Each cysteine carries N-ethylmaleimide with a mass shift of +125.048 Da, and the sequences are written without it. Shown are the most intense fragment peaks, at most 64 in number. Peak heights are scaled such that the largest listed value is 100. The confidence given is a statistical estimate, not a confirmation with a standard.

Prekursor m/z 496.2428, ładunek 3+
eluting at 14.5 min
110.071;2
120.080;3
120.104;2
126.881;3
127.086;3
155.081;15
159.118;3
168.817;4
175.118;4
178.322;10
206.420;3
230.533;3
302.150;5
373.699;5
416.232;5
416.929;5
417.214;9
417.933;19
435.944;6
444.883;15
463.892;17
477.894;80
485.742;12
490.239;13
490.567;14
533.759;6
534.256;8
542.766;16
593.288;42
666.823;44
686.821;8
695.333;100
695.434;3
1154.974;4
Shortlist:
1) PGFTNHSSSRPGSR (very strong)
Molecular formula: C61H95N23O21
Theoretical neutral mass: 1485.7073 Da
Explained intensity: 69%
Bonds covered: 8 of 13
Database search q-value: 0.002
Precursor neutral mass: 1485.707 Da
Specificity: one end was not made by the enzyme
Assignments: y1 at 175.118, y7²⁺ at 373.699, y8²⁺ at 417.214, y9²⁺ at 485.742, y10²⁺ at 542.766, y11²⁺ at 593.288, y12²⁺ at 666.823, y12³⁺ at 444.883, y13²⁺ at 695.333, y13³⁺ at 463.892, b2 at 155.081, b3 at 302.150, y10-H2O²⁺ at 533.759, y10-NH3²⁺ at 534.256, y13-NH3²⁺ at 686.821, a2 at 127.086, parent-H2O³⁺ at 490.239, parent-NH3³⁺ at 490.567, immonium H at 110.071, immonium F at 120.080

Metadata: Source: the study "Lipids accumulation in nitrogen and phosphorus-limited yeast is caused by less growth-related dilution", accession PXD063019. Species in the dataset: Yarrowia lipolytica and Rhodotorula toruloides. Conditions of this sample: strain: IFO0880; material: cells; method: label-free data-dependent acquisition, Orbitrap Fusion Lumos. enzyme=trypsin. Fragmentation used: HCD.